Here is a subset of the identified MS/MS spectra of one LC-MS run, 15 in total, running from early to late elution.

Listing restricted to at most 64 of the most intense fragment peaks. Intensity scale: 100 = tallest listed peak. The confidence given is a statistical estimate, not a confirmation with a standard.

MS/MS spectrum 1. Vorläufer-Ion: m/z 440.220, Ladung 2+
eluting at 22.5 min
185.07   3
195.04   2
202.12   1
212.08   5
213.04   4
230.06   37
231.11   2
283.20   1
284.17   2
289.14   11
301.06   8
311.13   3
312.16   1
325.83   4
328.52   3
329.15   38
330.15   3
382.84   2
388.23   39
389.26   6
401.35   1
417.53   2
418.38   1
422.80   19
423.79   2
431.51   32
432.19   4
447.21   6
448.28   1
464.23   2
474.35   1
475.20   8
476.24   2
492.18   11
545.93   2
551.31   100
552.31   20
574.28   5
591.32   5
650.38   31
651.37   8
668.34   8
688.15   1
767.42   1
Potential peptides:
#1 DNVYVNR [99%]
Calculated monoisotopic mass: 878.4246 Da
Cleavages seen: 4 of 6
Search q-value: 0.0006
Observed mass: 878.425 Da
Marked peaks: y2 289.14 | y3 388.23 | y4 551.31 | y5 650.38 | y5^2+ 325.83 | b2 230.06 | b3 329.15 | b4 492.18 | b5 591.32 | b2-H2O 212.08 | b3-H2O 311.13 | b4-NH3 475.20 | b5-NH3 574.28 | a3 301.06 | prec-H2O^2+ 431.51 | y3 isotope 389.26 | b4-NH3 isotope 476.24 | y4 isotope 552.31 | y5 isotope 651.37

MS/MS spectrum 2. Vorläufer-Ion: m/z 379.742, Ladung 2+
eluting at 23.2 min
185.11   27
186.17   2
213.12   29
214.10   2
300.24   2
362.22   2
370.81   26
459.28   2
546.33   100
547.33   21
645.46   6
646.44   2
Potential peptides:
#1 IVSALQK [99%]
Calculated monoisotopic mass: 757.4698 Da
Cleavages seen: 3 of 6
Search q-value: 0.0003
Observed mass: 757.469 Da
Marked peaks: y5 546.33 | y6 645.46 | b2 213.12 | b3 300.24 | a2 185.11 | prec-H2O^2+ 370.81 | y5 isotope 547.33 | y6 isotope 646.44

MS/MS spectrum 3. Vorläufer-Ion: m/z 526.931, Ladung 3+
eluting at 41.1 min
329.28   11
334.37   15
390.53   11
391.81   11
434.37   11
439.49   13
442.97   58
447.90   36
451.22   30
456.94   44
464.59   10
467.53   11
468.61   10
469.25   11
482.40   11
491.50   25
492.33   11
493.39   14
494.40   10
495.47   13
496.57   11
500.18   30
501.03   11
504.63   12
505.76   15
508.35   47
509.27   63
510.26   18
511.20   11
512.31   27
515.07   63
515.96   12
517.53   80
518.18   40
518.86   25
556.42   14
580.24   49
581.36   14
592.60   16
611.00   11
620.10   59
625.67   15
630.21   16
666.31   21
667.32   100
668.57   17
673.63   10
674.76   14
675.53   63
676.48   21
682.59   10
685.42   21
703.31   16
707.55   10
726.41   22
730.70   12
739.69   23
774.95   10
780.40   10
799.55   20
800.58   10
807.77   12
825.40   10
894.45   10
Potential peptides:
#1 SKINIENLSEEM[+15.9949]R [99%]
Calculated monoisotopic mass: 1577.7719 Da
Cleavages seen: 8 of 12
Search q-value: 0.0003
From protein: ATP-dependent helicase/nuclease subunit A (addA, Q18AN9)
Location: 894-906
Observed mass: 1577.771 Da
Marked peaks: y3 451.22 | y4 580.24 | y5 667.32 | y6 780.40 | y7 894.45 | y7^2+ 447.90 | y8^2+ 512.31 | y11^2+ 682.59 | b3 329.28 | b6 685.42 | b7 799.55 | b8^2+ 456.94 | b6-H2O^2+ or y5^2+ 334.37 | y4 isotope 581.36 | b7 isotope 800.58

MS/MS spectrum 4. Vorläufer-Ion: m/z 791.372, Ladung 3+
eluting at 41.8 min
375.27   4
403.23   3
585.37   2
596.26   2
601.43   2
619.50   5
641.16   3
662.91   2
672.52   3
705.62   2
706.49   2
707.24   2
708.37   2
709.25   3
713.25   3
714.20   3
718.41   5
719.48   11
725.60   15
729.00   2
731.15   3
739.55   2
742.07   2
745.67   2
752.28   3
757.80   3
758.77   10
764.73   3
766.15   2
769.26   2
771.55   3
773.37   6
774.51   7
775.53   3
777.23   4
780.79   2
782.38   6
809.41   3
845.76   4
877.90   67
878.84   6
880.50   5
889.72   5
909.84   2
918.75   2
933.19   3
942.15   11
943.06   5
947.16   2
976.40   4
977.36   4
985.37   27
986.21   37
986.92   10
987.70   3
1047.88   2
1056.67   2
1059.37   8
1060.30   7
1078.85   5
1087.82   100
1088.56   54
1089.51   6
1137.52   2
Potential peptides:
#1 VVGFSEPNSSSASKGETLGDTM[+15.9949]R [90%]
Calculated monoisotopic mass: 2371.0962 Da
Cleavages seen: 7 of 22
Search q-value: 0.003
From protein: Aspartate carbamoyltransferase catalytic subunit (pyrB, Q18CS8)
Location: 70-92
Observed mass: 2371.094 Da
Marked peaks: y6 708.37 | y7 809.41 | y17^2+ 877.90 | y18^2+ 942.15 | y19^2+ 985.37 | y21^2+ 1087.82 | y21^3+ 725.60 | y22^3+ 758.77 | b4 403.23 | y14-H2O^2+ or y21-H2O^3+ 719.48

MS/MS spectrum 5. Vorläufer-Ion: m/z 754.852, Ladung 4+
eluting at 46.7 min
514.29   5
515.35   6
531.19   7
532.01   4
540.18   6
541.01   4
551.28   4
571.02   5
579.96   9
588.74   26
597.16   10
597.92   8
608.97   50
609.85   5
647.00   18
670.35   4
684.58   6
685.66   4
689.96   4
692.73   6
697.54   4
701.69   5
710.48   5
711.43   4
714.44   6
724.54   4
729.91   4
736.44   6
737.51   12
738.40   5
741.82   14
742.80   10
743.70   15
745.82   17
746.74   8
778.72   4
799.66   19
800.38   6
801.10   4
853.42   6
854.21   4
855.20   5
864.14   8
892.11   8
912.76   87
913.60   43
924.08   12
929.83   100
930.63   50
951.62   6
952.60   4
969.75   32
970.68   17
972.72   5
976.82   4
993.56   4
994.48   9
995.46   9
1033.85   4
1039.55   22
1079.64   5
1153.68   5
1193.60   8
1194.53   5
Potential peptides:
#1 TENDSHGPLQNPEIDNIKDNDASTTYK [90%]
Calculated monoisotopic mass: 3015.3694 Da
Cleavages seen: 5 of 26
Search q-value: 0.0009
Observed mass: 3015.379 Da
Marked peaks: y6 670.35 | y14^2+ 799.66 | y16^2+ 912.76 | y16^3+ 608.97 | y17^2+ 969.75 | y17^3+ 647.00 | y25^3+ 929.83 | b11 1193.60 | b11^2+ 597.16 | b13^2+ 710.48 | b11 isotope 1194.53

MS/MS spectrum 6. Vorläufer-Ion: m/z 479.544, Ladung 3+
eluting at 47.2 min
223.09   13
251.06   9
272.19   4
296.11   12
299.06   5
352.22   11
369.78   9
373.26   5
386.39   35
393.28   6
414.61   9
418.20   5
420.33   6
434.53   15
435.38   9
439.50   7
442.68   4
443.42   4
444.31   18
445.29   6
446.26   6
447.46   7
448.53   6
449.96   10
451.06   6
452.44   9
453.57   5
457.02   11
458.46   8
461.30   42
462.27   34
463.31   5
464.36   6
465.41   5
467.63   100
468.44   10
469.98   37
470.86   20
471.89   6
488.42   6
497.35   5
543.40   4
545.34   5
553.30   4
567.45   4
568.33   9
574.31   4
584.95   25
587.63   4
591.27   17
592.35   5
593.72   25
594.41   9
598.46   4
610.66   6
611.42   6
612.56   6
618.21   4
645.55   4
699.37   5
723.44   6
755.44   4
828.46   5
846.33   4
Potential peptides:
#1 SYTMDTFM[+15.9949]ATPR [99%]
Calculated monoisotopic mass: 1435.6112 Da
Cleavages seen: 8 of 11
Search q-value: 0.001
Observed mass: 1435.610 Da
Marked peaks: y2 272.19 | y3 373.26 | y4 444.31 | y5 591.27 | y5^2+ 296.11 | y6^2+ 369.78 | y7^2+ 420.33 | y9^2+ 543.40 | y10^2+ 593.72 | b2 251.06 | b3 352.22 | b6 699.37 | b7 846.33 | y10-H2O^2+ 584.95 | b7-H2O^2+ 414.61 | a2 223.09 | y4 isotope 445.29 | y5 isotope 592.35

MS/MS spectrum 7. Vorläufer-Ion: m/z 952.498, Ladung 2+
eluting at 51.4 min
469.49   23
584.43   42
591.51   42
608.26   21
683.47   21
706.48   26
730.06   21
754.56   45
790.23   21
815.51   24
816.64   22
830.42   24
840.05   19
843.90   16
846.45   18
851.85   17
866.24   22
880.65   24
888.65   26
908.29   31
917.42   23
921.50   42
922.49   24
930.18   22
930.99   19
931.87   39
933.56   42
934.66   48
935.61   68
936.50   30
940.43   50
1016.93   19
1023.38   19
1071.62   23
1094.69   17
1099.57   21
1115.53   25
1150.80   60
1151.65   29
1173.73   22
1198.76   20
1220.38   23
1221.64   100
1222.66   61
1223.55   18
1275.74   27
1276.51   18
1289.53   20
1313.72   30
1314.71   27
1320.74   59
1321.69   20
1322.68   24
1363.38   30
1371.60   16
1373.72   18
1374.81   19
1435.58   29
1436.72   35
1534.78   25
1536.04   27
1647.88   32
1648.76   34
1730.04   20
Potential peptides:
#1 KQIVDVASQNDDFAVVR [99%]
Calculated monoisotopic mass: 1902.9799 Da
Cleavages seen: 11 of 16
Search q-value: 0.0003
Observed mass: 1902.981 Da
Marked peaks: y5 591.51 | y6 706.48 | y8 935.61 | y10 1150.80 | y11 1221.64 | y12 1320.74 | y14 1534.78 | y15 1647.88 | y16^2+ 888.65 | b4 469.49 | b5 584.43 | b6 683.47 | b7 754.56 | b11 1198.76 | b12 1313.72 | b16 1730.04 | y8 isotope 936.50 | y10 isotope 1151.65 | y11 isotope 1222.66 | b12 isotope 1314.71 | y12 isotope 1321.69 | y15 isotope 1648.76

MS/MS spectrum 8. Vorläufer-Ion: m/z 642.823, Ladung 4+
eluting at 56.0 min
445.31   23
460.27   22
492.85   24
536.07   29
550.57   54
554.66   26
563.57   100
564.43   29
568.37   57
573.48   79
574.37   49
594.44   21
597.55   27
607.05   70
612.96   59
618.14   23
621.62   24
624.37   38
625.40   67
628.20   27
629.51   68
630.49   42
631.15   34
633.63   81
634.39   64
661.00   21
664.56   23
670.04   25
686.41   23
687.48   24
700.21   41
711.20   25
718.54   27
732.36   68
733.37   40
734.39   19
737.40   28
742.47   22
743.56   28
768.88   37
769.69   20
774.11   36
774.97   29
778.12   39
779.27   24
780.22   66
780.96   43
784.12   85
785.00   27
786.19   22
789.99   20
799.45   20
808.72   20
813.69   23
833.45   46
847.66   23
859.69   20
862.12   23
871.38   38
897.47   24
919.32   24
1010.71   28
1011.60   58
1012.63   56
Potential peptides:
#1 VINAKEESIDIDASSYTSAENLAK [99%]
Calculated monoisotopic mass: 2567.2603 Da
Cleavages seen: 8 of 23
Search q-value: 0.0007
From protein: Precursor of the S-layer proteins (slpA, Q183M8)
Location: 271-294
Observed mass: 2567.263 Da
Marked peaks: y4 445.31 | y7 732.36 | y8 833.45 | y12^2+ 621.62 | b8 871.38 | b9^2+ 492.85 | b11^2+ 607.05 | b12^2+ 664.56 | b14^2+ 743.56 | y7 isotope 733.37

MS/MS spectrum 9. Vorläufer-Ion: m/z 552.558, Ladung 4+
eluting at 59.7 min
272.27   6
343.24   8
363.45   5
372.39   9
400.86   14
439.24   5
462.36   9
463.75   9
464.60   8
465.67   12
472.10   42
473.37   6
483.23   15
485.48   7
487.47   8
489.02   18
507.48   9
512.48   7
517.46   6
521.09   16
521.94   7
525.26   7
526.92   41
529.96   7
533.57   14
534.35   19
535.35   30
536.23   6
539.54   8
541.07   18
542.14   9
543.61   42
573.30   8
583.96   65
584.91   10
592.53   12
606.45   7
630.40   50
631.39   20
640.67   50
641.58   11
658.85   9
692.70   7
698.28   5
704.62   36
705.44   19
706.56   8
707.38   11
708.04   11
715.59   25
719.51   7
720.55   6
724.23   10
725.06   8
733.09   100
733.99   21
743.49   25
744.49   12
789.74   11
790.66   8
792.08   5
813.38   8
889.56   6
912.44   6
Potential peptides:
#1 KYVAPAIGQLTFDATDKQIK [90%]
Calculated monoisotopic mass: 2206.1998 Da
Cleavages seen: 7 of 19
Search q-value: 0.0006
Observed mass: 2206.203 Da
Marked peaks: y9^2+ 533.57 | y10^2+ 583.96 | y11^2+ 640.67 | y12^2+ 704.62 | y13^2+ 733.09 | y14^2+ 789.74 | y14^3+ 526.92 | b4 462.36 | b6 630.40 | b7 743.49 | b7^2+ 372.39 | b8^2+ 400.86 | b7 isotope 744.49

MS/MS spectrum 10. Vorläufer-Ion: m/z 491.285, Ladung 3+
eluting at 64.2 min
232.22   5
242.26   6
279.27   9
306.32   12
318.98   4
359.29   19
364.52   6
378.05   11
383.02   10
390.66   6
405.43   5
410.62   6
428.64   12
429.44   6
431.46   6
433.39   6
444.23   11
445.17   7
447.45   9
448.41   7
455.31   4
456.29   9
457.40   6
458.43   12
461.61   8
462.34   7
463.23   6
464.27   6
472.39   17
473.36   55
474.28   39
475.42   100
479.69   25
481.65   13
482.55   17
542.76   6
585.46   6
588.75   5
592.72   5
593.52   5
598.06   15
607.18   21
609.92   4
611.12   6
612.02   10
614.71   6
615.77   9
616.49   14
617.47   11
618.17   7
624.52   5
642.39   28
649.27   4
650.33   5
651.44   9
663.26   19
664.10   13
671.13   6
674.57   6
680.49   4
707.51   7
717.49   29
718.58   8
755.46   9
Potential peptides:
#1 IQELTGITNELIK [90%]
Calculated monoisotopic mass: 1470.8294 Da
Cleavages seen: 5 of 12
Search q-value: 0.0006
Observed mass: 1470.833 Da
Marked peaks: y5 616.49 | y6 717.49 | y6^2+ 359.29 | y8^2+ 444.23 | y11^2+ 615.77 | b5 585.46 | b6 642.39 | b7 755.46 | b11-H2O^2+ 598.06 | a4 456.29 | b11^2+ or y11-H2O^2+ 607.18 | y6 isotope 718.58

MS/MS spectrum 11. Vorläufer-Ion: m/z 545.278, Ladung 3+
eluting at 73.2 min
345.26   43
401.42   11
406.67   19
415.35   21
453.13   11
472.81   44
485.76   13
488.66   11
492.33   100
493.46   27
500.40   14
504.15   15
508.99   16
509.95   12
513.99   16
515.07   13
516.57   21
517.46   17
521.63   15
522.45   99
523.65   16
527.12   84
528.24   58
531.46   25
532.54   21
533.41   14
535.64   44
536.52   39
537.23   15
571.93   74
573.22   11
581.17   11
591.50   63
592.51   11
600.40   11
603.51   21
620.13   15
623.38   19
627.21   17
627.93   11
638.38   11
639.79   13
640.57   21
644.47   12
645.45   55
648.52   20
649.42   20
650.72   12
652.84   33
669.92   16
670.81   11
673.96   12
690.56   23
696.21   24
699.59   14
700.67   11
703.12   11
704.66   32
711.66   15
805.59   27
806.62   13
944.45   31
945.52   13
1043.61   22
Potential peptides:
#1 LM[+15.9949]VENPEDVVFGLR [99%]
Calculated monoisotopic mass: 1632.8181 Da
Cleavages seen: 7 of 13
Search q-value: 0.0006
Observed mass: 1632.812 Da
Marked peaks: y3 345.26 | y4 492.33 | y5 591.50 | y6 690.56 | y7 805.59 | y9^2+ 516.57 | b7^2+ 415.35 | b8 944.45 | b8^2+ 472.81 | b9 1043.61 | b9^2+ 522.45 | b10^2+ 571.93 | b11^2+ 645.45 | b12^2+ 673.96 | y4 isotope 493.46 | y5 isotope 592.51 | y7 isotope 806.62 | b8 isotope 945.52

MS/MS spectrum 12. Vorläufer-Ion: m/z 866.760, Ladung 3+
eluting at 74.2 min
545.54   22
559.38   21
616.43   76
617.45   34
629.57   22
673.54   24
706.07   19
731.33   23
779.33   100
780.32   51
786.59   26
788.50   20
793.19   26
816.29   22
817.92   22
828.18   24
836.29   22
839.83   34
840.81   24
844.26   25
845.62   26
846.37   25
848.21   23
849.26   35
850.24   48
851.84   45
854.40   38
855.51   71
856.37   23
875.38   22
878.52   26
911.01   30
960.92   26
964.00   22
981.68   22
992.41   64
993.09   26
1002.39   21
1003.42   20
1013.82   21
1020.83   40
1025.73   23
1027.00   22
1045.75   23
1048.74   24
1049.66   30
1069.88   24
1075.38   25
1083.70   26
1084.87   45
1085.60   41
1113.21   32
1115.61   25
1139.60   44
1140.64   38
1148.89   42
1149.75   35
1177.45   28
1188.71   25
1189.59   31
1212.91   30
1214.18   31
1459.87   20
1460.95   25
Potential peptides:
#1 IGGAFVQAESEVSAINM[+15.9949]VYGGAGAGAR [90%]
Calculated monoisotopic mass: 2597.2544 Da
Cleavages seen: 12 of 26
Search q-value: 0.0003
Observed mass: 2597.258 Da
Marked peaks: y7 559.38 | y8 616.43 | y9 779.33 | y10 878.52 | y11 1025.73 | y12 1139.60 | y15^2+ 706.07 | b7 673.54 | b12 1188.71 | b15 1459.87 | b19^2+ 992.41 | b20^2+ 1020.83 | b22^2+ 1084.87 | b23^2+ 1113.21 | b24^2+ 1148.89 | b26^2+ 1212.91 | b9-H2O 855.51 | b13-H2O^2+ 629.57 | b6 or b11^2+ 545.54 | b25^2+ or y24-H2O^2+ 1177.45 | y8 isotope 617.45 | y9 isotope 780.32 | b9-H2O isotope 856.37 | y12 isotope 1140.64

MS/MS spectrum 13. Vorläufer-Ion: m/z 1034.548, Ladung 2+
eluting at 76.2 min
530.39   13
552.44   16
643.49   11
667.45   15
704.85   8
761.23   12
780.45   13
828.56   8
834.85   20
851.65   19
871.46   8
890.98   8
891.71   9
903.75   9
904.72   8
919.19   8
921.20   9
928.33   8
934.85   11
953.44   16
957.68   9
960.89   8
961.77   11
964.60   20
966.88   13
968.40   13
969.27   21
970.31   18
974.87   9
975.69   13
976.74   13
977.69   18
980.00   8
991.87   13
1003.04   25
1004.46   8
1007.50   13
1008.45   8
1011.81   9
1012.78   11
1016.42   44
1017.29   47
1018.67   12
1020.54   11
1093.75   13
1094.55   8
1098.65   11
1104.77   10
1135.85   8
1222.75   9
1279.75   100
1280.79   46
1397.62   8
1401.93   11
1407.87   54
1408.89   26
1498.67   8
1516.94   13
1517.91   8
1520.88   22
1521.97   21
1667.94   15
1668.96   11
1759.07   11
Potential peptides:
#1 EASIFIKGEELALDELYK [99%]
Calculated monoisotopic mass: 2067.0776 Da
Cleavages seen: 14 of 17
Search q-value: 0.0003
Observed mass: 2067.081 Da
Marked peaks: y4 552.44 | y5 667.45 | y6 780.45 | y7 851.65 | y8 964.60 | y9 1093.75 | y10 1222.75 | y11 1279.75 | y12 1407.87 | y13 1520.88 | y13^2+ 761.23 | y14 1667.94 | y14^2+ 834.85 | y15^2+ 890.98 | y16^2+ 934.85 | b9 975.69 | b10 1104.77 | b13 1401.93 | b14 1516.94 | b16 1759.07 | b5-H2O 530.39 | b6-H2O 643.49 | b8-H2O 828.56 | b9-H2O 957.68 | y9 isotope 1094.55 | y11 isotope 1280.79 | y12 isotope 1408.89 | b14 isotope 1517.91 | y13 isotope 1521.97 | y14 isotope 1668.96

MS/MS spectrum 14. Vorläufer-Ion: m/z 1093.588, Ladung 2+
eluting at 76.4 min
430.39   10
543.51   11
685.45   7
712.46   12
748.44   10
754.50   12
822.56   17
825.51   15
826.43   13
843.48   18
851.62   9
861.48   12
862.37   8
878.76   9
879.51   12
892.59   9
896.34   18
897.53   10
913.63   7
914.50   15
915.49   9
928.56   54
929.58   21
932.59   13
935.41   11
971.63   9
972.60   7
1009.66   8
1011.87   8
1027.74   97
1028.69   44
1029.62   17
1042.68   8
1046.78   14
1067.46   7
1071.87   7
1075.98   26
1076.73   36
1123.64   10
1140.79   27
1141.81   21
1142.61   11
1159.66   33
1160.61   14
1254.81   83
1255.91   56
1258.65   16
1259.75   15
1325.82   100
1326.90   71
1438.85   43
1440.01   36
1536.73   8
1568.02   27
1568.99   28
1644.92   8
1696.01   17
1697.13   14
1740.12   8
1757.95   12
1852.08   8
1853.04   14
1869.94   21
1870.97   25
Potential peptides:
#1 STSGASGAELANIVNEAALLAVK [99%]
Calculated monoisotopic mass: 2185.1590 Da
Cleavages seen: 12 of 22
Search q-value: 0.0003
Observed mass: 2185.161 Da
Marked peaks: y4 430.39 | y5 543.51 | y7 685.45 | y9 928.56 | y10 1027.74 | y11 1140.79 | y12 1254.81 | y13 1325.82 | y14 1438.85 | y15 1568.02 | y17 1696.01 | b9 748.44 | b10 861.48 | b11 932.59 | b13 1159.66 | b14 1258.65 | b20 1869.94 | y10-H2O 1009.66 | y11-NH3 1123.64 | b10-H2O 843.48 | b11-H2O 914.50 | b20-H2O 1852.08 | b20-NH3 1853.04 | b10 isotope 862.37 | b11-H2O isotope 915.49 | y9 isotope 929.58 | y10 isotope 1028.69 | y11 isotope 1141.81 | b13 isotope 1160.61 | y12 isotope 1255.91 | b14 isotope 1259.75 | y13 isotope 1326.90 | y14 isotope 1440.01 | y15 isotope 1568.99 | y17 isotope 1697.13 | b20 isotope 1870.97

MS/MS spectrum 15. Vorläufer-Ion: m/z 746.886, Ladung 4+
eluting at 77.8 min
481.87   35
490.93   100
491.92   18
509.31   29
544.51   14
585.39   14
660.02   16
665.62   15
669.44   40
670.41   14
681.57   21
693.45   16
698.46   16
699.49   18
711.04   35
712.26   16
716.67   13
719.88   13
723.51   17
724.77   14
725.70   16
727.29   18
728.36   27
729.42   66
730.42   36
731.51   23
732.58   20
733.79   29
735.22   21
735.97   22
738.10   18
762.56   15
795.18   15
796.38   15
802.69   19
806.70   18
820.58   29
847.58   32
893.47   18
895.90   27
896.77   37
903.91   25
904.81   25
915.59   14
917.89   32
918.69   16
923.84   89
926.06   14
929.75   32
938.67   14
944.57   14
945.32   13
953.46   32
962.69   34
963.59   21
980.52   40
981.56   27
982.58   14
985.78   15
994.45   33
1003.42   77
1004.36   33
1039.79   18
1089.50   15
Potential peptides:
#1 VVDLSALSEEVVLIAHDLTPSDTATM[+15.9949]NK [90%]
Calculated monoisotopic mass: 2983.5060 Da
Cleavages seen: 7 of 27
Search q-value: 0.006
Observed mass: 2983.515 Da
Marked peaks: y4 509.31 | y7 796.38 | y9 980.52 | y9^2+ 490.93 | y26^3+ 929.75 | b6 585.39 | b7 698.46 | b17^2+ 895.90 | b19^2+ 1003.42 | y27^3+ or y18-H2O^2+ 962.69 | y9 isotope 981.56

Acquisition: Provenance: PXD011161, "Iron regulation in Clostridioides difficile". Material from Clostridioides difficile 050-P50-2011 was analysed. Conditions of this sample: material: cells (cytoplasmic proteome); genotype: wild type; treatment: low iron; dose: 0.2 µM iron; time: exponential growth phase; medium: Clostridium difficile minimal medium (CDMM). The protease used was trypsin. The peptide ions were fragmented by CID; the mass spectrometer was LTQ Orbitrap Elite. Fragments were measured at unit resolution, so match them within 0.5 m/z.